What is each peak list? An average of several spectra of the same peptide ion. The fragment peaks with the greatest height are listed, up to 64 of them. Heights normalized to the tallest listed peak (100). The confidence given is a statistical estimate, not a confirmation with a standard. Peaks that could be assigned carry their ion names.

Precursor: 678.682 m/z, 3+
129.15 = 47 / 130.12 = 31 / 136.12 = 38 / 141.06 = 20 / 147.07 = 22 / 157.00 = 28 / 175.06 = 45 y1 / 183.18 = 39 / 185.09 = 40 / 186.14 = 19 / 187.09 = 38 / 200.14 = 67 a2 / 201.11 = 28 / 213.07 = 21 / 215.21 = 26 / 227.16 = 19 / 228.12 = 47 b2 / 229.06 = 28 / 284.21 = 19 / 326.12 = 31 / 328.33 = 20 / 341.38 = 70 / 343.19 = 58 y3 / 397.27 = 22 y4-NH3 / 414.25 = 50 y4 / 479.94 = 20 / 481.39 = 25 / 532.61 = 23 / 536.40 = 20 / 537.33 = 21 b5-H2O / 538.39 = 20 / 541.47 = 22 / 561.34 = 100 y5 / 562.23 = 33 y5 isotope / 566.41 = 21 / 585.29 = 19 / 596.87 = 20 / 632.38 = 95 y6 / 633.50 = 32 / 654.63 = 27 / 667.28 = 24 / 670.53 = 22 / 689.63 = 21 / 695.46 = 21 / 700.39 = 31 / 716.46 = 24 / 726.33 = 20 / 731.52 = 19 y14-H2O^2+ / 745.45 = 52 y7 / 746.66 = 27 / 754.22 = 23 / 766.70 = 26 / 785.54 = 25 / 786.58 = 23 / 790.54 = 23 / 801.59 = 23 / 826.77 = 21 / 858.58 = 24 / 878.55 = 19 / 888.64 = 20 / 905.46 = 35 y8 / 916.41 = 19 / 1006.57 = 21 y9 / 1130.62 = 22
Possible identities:
- NLLVDVDSATTC(cam)LAFAPAR, probability 99%
PTMs: carbamidomethylation on C12; Elemental formula: C88H144N24O29S; Calculated mass: 2033.0252 Da; Intensity explained: 34%; Stretches of unproven order: N1-L2, L3-T10, P17-A18

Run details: The origin of the sample is Zea mays. Fragmentation used: HCD. MS2 resolution: low (0.5 m/z tolerance).